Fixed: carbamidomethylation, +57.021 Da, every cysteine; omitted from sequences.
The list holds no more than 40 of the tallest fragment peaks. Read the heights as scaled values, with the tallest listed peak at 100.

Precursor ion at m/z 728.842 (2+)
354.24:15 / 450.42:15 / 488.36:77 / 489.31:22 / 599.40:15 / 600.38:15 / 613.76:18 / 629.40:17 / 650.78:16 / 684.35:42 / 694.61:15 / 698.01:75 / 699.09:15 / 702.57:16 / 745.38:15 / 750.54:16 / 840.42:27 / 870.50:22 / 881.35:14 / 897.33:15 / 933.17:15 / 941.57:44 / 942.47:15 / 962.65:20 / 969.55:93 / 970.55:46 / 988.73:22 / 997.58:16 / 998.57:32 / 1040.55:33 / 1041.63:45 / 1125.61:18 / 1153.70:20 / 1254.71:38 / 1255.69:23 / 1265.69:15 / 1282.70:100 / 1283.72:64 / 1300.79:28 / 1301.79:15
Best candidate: unassigned
Neutral mass: 1455.669 Da

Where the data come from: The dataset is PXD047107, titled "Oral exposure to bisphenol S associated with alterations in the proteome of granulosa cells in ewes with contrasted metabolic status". The sample comes from Ovis aries. Recorded for this sample: strain: Ile-de-France; material: granulosa cells from preovulatory follicles; fraction: gel band 1. Peptides were produced with trypsin as the protease. Instrument used: LTQ Orbitrap Velos. Fragment masses are of low resolution, good to about 0.5 m/z.